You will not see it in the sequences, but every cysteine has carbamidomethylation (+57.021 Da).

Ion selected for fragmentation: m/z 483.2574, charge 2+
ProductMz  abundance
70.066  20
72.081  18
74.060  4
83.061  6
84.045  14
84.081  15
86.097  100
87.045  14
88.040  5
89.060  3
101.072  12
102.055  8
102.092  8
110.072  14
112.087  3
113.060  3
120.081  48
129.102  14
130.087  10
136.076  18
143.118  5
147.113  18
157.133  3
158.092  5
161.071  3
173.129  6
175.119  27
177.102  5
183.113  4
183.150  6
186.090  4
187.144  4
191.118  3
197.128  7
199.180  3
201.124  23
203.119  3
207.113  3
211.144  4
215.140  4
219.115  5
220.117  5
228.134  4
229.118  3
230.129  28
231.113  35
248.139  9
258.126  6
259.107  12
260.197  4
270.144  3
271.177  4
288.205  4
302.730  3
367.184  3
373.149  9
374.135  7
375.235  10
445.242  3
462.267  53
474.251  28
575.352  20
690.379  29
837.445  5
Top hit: QFDISSLR [99%]
Formula: C42H68N12O14; Theoretical neutral mass: 964.4978 Da; Mass error: +2.5 ppm; Explained intensity: 58%; Bonds covered: 7 of 7; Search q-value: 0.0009; From protein: Medium-chain acyl-CoA ligase ACSF2, mitochondrial (acs-2, O18693); Species: Caenorhabditis elegans; Observed mass: 964.500 Da; Residues the ladder does not order: none
Peak annotations:
* 84.045 = Q-NH3 immonium
* 86.097 = L/I immonium
* 88.040 = D immonium
* 101.072 = a1
* 112.087 = R-NH3 immonium
* 120.081 = F immonium
* 158.092 = y1-NH3
* 173.129 = internal-IS-CO
* 175.119 = y1
* 183.113 = internal-IS-H2O
* 201.124 = internal-IS
* 229.118 = internal-DI
* 248.139 = a2
* 258.126 = b2-H2O
* 259.107 = b2-NH3
* 271.177 = y2-NH3
* 288.205 = y2
* 373.149 = b3-H2O
* 374.135 = b3-NH3
* 375.235 = y3
* 445.242 = y4-NH3
* 462.267 = y4
* 474.251 = parent-H2O(2+)
* 575.352 = y5
* 690.379 = y6
* 837.445 = y7

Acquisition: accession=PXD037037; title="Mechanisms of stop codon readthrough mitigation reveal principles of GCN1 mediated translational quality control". Species in the dataset: Caenorhabditis elegans and Homo sapiens. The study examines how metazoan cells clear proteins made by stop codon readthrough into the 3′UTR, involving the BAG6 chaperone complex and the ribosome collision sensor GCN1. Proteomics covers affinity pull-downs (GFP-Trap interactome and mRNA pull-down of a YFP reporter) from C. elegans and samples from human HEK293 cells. Protein digestion was performed with trypsin. Mass spectrometer: Q Exactive HF. Fragmentation method: HCD.